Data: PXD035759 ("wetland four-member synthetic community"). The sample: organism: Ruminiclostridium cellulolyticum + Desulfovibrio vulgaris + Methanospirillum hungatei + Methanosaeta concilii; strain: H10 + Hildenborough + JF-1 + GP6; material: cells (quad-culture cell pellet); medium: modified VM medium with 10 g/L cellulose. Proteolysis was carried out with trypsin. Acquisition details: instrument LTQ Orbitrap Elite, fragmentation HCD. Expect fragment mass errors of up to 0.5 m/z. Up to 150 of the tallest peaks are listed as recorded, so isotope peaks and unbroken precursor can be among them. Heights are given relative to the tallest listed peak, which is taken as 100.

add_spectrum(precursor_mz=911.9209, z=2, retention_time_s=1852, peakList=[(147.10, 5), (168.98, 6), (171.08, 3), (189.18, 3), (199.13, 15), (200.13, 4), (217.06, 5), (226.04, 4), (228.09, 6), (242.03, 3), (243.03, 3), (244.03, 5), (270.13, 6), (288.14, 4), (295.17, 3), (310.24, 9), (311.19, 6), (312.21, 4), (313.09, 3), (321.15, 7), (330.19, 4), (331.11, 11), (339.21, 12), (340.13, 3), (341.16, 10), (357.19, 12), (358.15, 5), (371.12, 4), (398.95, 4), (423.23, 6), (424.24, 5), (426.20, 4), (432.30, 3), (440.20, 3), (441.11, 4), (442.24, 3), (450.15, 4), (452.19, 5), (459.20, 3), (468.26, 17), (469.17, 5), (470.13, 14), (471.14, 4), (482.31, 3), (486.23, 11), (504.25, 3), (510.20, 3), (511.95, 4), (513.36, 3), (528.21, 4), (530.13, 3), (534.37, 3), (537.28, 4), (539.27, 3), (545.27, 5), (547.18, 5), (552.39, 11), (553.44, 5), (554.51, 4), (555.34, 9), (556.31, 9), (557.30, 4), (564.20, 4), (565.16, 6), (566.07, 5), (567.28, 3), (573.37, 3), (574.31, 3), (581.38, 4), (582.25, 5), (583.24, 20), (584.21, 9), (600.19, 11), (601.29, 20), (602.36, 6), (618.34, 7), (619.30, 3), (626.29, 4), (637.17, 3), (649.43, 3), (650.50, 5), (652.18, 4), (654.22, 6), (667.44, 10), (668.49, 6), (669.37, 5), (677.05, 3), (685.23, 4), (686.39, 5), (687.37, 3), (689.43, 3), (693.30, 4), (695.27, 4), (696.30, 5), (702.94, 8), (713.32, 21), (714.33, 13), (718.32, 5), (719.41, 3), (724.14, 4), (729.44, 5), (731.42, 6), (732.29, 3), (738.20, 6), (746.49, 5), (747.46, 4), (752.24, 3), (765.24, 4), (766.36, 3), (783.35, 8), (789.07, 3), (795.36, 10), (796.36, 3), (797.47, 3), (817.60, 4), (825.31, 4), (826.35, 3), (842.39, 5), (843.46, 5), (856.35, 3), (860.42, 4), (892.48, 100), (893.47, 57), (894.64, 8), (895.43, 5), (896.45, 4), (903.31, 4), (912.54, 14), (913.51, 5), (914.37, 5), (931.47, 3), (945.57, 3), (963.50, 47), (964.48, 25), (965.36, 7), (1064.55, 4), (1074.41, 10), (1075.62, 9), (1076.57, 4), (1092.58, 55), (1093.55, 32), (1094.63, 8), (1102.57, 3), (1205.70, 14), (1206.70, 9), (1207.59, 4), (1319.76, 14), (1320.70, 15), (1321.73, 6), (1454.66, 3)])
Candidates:
1) EGTSENIEAPGADELYK	99%
Molecular formula: C77H119N19O32
Calculated mass: 1821.8269 Da
Precursor error: +0.2 ppm
Matched intensity: 47%
Cleavages seen: 11 of 16
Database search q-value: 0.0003
From protein: AIR synthase related protein domain protein (Ccel_1681, B8I2N9)
Organism: Ruminiclostridium cellulolyticum
Precursor neutral mass: 1821.827 Da
Order not fixed by the main ion series: E1-T3, S4-E5, G11-A12, E14-L15
Fragment annotation:
147.10,y1 +K
310.24,y2 +Y
552.39,y4 +EL
667.44,y5 +D
795.36,y7 +GA
892.48,y8 +P
963.50,y9 +A
1092.58,y10 +E
1205.70,y11 +I
1319.76,y12 +N
288.14,b3 +EGT
504.25,b5 +SE
618.34,b6 +N
731.42,b7 +I
860.42,b8 +E
931.47,b9 +A
534.37,y4-H2O
649.43,y5-H2O
945.57,y9-H2O
270.13,b3-H2O
357.19,b4-H2O
486.23,b5-H2O
600.19,b6-H2O
601.29,b6-NH3
713.32,b7-H2O
842.39,b8-H2O
553.44,y4 isotope
602.36,b6-NH3 isotope
619.30,b6 isotope
732.29,b7 isotope
796.36,y7 isotope
893.47,y8 isotope
964.48,y9 isotope
1093.55,y10 isotope
1206.70,y11 isotope